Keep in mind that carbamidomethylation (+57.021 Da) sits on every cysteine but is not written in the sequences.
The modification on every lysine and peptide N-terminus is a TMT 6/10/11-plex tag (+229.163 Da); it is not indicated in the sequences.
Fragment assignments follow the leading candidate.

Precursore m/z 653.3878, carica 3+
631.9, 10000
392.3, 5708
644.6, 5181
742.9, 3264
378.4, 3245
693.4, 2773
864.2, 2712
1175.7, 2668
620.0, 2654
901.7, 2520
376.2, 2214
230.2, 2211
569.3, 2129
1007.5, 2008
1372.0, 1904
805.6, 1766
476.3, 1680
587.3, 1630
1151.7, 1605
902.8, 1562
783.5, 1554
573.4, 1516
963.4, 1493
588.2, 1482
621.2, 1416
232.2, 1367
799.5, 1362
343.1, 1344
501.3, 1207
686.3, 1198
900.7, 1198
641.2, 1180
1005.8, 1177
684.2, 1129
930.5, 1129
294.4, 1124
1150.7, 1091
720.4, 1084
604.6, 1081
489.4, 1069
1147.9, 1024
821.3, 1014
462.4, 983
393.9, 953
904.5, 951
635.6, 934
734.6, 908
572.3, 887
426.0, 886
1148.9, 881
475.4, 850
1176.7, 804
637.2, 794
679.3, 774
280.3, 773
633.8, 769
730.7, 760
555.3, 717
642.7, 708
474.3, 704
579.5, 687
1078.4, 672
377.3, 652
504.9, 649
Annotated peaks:
- y2, 232.2
- b1 2+, 294.4
- y3-H2O or b2 2+, 343.1
- b3 2+, 392.3
- y4, 474.3
- y5-H2O, 555.3
- b7 2+, 569.3
- y5, 573.4
- y11-H2O 2+, 579.5
- b1, 587.3
- b8 2+, 620.0
- y13 2+, 686.3
- b9 2+, 693.4
- y6, 720.4
- b10 2+, 742.9
- b3, 783.5
- b11 2+, 799.5
- y7, 821.3
- b12 2+, 864.2
- y9, 1007.5
- y10, 1078.4
- y11, 1175.7
- y11 isotope, 1176.7
Proposed sequence: KPVPAGETFVLEGR 99%
Molecular formula: C84[13C]8H150N20[15N]2O24
Calculated monoisotopic mass: 1957.1402 Da
Share of listed intensity explained: 39%
Cleavages seen: 10 of 13
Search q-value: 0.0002
Protein match: Thioesterase superfamily (PAPYR_768, A0ABQ8UXB0)
Taxon: Paratrimastix pyriformis
Residues whose order the peaks leave open: P2-V3, G6-E7, G13-R14

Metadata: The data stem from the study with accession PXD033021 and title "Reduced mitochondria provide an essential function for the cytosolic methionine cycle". The sample was sourced from Paratrimastix pyriformis. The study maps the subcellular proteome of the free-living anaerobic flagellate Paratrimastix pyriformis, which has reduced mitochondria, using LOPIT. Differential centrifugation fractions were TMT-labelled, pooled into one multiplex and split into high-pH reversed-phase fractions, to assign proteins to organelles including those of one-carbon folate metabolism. Experimental condition: material: cells; tmt channels: differential centrifugation subcellular fractions (LOPIT). Digestion protease: trypsin. Spectra were acquired by CID fragmentation; the instrument was Orbitrap Fusion. Fragment masses are of low resolution, good to about 0.5 m/z.